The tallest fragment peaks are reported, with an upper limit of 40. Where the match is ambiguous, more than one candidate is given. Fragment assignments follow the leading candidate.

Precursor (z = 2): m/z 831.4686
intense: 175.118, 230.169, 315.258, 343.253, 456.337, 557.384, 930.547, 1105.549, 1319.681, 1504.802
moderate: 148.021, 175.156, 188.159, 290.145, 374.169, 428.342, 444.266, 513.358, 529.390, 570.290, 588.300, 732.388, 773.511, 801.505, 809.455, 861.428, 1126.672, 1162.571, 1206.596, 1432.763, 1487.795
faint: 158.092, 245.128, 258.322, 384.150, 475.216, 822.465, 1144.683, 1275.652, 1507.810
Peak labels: 175.12 y1 | 290.15 y2 | 732.39 y6 | 861.43 y7 | 1105.55 y9 | 1206.60 y10 | 1319.68 y11 | 343.25 b1 | 456.34 b2 | 557.38 b3 | 801.51 b5 | 930.55 b6 | 1144.68 b8 | 158.09 y1-NH3 | 1126.67 b8-H2O | 315.26 a1 | 428.34 a2 | 529.39 a3 | 773.51 a5 | 822.47 precursor-H2O++ | 245.13 int. PF | 374.17 int. PFE | 475.22 int. TPFE | 588.30 int. PFELT | 230.17 intact tag
Match: (tmt)-LITPFELTVEDR
Confidence: very high
Formula: C73[13C]4H125N16[15N]O23 | Precursor mass error: -0.7 ppm | Explained intensity: 78% | Cleavages seen: 8 of 11 | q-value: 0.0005 | Protein match: FRAS1-related extracellular matrix protein 2 (Frem2, Q6NVD0) | Location: 1539-1550 | Precursor neutral mass: 1660.923 Da

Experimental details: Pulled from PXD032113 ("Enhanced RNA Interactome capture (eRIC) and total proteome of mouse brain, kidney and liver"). Organism of origin: Mus musculus. Enzyme used for proteolysis: trypsin. Spectra were acquired on Orbitrap Fusion Lumos.